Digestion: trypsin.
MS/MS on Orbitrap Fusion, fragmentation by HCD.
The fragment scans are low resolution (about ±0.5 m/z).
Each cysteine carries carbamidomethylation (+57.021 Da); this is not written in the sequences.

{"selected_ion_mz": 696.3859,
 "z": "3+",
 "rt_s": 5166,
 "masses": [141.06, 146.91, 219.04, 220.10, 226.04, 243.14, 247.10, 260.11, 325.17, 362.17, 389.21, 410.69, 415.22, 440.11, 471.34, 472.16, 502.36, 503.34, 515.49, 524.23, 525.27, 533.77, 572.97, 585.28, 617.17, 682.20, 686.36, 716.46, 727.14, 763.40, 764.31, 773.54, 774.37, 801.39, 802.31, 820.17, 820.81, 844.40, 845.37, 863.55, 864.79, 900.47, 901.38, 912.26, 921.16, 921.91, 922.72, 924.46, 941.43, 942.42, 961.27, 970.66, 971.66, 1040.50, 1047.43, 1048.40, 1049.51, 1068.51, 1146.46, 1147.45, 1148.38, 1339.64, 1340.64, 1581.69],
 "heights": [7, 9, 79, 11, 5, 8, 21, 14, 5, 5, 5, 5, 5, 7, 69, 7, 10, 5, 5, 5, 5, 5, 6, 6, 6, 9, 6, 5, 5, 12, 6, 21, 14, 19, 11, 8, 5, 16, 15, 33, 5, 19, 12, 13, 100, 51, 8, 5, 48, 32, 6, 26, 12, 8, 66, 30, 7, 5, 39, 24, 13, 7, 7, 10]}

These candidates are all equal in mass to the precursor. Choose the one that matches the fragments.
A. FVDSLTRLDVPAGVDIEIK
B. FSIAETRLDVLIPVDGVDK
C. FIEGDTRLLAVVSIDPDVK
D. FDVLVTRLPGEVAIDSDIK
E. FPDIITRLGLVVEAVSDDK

(A)
Matches (b and y ions) = 23 for A, 4 for B, 11 for C, 6 for D and 7 for E.

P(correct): 0.99
Fragment ions:
* 146.91 = y_1
* 260.11 = y_2
* 389.21 = y_3
* 502.36 = y_4
* 617.17 = y_5
* 716.46 = y_6
* 773.54 = y_7
* 844.40 = y_8
* 941.43 = y_9
* 471.34 = y_9²⁺
* 1040.50 = y_10
* 763.40 = y_14²⁺
* 820.17 = y_15²⁺
* 863.55 = y_16²⁺
* 921.16 = y_17²⁺
* 970.66 = y_18²⁺
* 247.10 = b_2
* 362.17 = b_3
* 1047.43 = b_9
* 524.23 = b_9²⁺
* 1146.46 = b_10
* 686.36 = b_13²⁺
* 243.14 = y_2-NH3
* 924.46 = y_9-NH3
* 801.39 = b_7-H2O
* 219.04 = a_2
* 942.42 = y_9 M+1
* 1048.40 = b_9 M+1
* 1147.45 = b_10 M+1